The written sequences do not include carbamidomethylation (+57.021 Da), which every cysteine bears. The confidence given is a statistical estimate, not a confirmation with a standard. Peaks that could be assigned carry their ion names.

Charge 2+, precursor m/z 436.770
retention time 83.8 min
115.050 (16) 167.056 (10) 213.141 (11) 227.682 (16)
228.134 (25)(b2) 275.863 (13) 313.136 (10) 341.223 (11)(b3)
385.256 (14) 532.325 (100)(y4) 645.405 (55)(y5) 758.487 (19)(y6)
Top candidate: NLIAKWK (confidence 0.55) / NIQRLTK (confidence 0.20) / NIGLTKAR (confidence 0.10)
More than one peptide fits the precursor and some of the fragments.
Neutral mass: 871.525 Da

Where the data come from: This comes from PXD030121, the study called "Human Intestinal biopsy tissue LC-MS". Species sampled: Homo sapiens. Conditions of this sample: material: colon biopsy tissue; clinical group: severe ulcerative colitis; treatment: none (no infliximab history). The digestion used trypsin. Tandem mass spectra were obtained on Orbitrap Exploris 480 by means of HCD fragmentation.